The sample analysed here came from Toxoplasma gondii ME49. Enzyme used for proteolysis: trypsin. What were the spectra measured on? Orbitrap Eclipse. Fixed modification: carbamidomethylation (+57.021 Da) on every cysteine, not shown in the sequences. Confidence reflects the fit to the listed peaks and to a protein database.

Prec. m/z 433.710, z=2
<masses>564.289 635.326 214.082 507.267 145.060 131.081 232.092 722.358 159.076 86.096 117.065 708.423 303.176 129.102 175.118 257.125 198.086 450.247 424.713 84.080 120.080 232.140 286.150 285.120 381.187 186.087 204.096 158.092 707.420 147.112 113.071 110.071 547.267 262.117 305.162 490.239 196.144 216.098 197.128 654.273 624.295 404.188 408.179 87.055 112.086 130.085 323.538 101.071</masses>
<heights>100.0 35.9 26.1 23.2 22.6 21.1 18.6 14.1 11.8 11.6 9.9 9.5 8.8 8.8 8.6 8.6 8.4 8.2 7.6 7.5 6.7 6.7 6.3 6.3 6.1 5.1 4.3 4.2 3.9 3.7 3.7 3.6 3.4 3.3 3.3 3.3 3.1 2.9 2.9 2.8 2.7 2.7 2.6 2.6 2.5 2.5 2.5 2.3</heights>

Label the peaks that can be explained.
175.118 → y1 +R
232.140 → y2 +G
303.176 → y3 +A
450.247 → y4 +F
507.267 → y5 +G
564.289 → y6 +G
635.326 → y7 +A
722.358 → y8 +S
145.060 → b2 +SG
232.092 → b3 +S
158.092 → y1-NH3
286.150 → y3-NH3
490.239 → y5-NH3
547.267 → y6-NH3
381.187 → y9-H2O++
214.082 → b3-H2O
285.120 → b4-H2O
117.065 → a2
204.096 → a3
131.081 → int(SA-CO)
159.076 → int(SA)
186.087 → int(AGG)
198.086 → int(GSA-H2O)
216.098 → int(GSA)
262.117 → int(GGF)
112.086 → immonium R-NH3
120.080 → immonium F

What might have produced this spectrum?
SGSAGGFAGR (near certain, 99%)

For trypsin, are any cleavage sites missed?
No, none.

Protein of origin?
CW-type Zinc Finger protein (TGME49_232370, A0A125YTJ6), residues 599 to 608.

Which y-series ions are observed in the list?
y1, y2, y3, y4, y5, y6, y7 and y8.

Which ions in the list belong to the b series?
b2 and b3.